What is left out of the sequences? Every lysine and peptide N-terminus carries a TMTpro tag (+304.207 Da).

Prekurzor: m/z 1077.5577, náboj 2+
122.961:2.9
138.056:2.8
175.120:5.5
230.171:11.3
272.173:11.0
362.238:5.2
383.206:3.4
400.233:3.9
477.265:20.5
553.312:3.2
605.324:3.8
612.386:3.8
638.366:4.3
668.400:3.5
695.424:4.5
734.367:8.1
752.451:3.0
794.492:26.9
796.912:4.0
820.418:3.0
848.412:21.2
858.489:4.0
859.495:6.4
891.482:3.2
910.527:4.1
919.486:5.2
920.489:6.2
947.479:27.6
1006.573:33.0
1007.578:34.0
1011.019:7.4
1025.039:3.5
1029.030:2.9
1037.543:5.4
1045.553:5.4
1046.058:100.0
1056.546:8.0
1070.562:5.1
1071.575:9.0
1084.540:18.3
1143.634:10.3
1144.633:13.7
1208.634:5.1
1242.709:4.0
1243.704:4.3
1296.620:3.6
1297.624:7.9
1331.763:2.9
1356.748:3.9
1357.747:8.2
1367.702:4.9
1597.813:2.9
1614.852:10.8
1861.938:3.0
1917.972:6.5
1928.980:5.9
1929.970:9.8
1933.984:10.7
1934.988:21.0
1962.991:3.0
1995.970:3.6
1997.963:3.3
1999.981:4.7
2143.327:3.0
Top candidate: GDQENVHPDVM[Oxidation]LVQPR, probability 99%
Elemental formula: C85[13C]7H149N25[15N]2O30S; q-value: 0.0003; Protein match: Importin subunit beta-1 (Kpnb1, P70168); Residues: 778-793; Neutral mass: 2153.101 Da
Fragment annotation:
175.120	y1
272.173	y2
400.233	y3
612.386	y5
858.489	y7
362.238	b1
477.265	b2
605.324	b3
734.367	b4
848.412	b5
947.479	b6
1084.540	b7
1296.620	b9
383.206	y3-NH3
695.424	y6-CH4SO
794.492	y7-CH4SO
1006.573	y9-CH4SO
1143.634	y10-CH4SO
1242.709	y11-CH4SO
1356.748	y12-CH4SO
820.418	a5
919.486	a6
1056.546	a7
1045.553	precursor-CH4SO++
1007.578	y9-CH4SO 13C
1144.633	y10-CH4SO 13C
1243.704	y11-CH4SO 13C

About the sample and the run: This sample is of Mus musculus origin. The sample: run type: fraction series; material: hippocampus; fraction: 27. Proteolysis: trypsin. MS/MS on Orbitrap Exploris 480, fragmentation by HCD.